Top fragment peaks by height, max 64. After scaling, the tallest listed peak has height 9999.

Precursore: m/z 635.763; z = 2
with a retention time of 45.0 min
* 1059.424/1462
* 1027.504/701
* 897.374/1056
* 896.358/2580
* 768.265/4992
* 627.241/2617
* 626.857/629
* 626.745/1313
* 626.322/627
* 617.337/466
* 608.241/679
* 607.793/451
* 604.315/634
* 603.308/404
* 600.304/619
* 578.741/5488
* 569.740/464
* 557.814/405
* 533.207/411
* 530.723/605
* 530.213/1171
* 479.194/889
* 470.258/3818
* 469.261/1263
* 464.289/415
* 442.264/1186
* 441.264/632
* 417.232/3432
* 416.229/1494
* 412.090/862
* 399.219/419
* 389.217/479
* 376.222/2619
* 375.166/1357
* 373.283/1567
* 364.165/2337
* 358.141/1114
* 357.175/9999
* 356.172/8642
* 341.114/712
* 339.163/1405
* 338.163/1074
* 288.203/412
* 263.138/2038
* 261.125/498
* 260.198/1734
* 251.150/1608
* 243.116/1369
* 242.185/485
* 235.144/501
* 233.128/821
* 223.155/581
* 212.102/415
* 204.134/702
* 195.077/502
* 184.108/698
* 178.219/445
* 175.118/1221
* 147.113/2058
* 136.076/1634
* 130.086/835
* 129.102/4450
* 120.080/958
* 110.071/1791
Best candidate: NPYKC(cam)EDC(cam)GK
Probability: 99%
Lower-ranked matches: n/a
Elemental formula: C51H79N15O19S2; Theoretical neutral mass: 1269.5118 Da; Matched intensity: 35%; Precursor neutral mass: 1269.511 Da
Assigned peaks:
* 1059.424/1462 [y8+]
* 1027.504/701 [unknown]
* 897.374/1056 [unknown]
* 896.358/2580 [y7+]
* 768.265/4992 [y6+]
* 627.241/2617 [unknown]
* 626.857/629 [unknown]
* 626.745/1313 [unknown]
* 626.322/627 [unknown]
* 617.337/466 [unknown]
* 608.241/679 [y5+]
* 607.793/451 [unknown]
* 604.315/634 [unknown]
* 603.308/404 [unknown]
* 600.304/619 [unknown]
* 578.741/5488 [y9++]
* 569.740/464 [y9-H2O++]
* 557.814/405 [unknown]
* 533.207/411 [unknown]
* 530.723/605 [unknown]
* 530.213/1171 [y8++]
* 479.194/889 [y4+]
* 470.258/3818 [unknown]
* 469.261/1263 [unknown]
* 464.289/415 [unknown]
* 442.264/1186 [unknown]
* 441.264/632 [unknown]
* 417.232/3432 [unknown]
* 416.229/1494 [unknown]
* 412.090/862 [unknown]
* 399.219/419 [unknown]
* 389.217/479 [PYK internal]
* 376.222/2619 [unknown]
* 375.166/1357 [b3+]
* 373.283/1567 [unknown]
* 364.165/2337 [y3+]
* 358.141/1114 [b3-NH3+]
* 357.175/9999 [unknown]
* 356.172/8642 [unknown]
* 341.114/712 [unknown]
* 339.163/1405 [unknown]
* 338.163/1074 [unknown]
* 288.203/412 [unknown]
* 263.138/2038 [unknown]
* 261.125/498 [unknown]
* 260.198/1734 [unknown]
* 251.150/1608 [unknown]
* 243.116/1369 [unknown]
* 242.185/485 [unknown]
* 235.144/501 [unknown]
* 233.128/821 [unknown]
* 223.155/581 [unknown]
* 212.102/415 [b2+]
* 204.134/702 [y2+]
* 195.077/502 [b2-NH3+]
* 184.108/698 [a2+]
* 178.219/445 [unknown]
* 175.118/1221 [unknown]
* 147.113/2058 [y1+]
* 136.076/1634 [imm. Y]
* 130.086/835 [y1-NH3+]
* 129.102/4450 [y1-H2O+]
* 120.080/958 [unknown]
* 110.071/1791 [unknown]

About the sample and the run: The sample: run type: standard. Which fragmentation method? HCD. These are synthetic peptides, not a digest.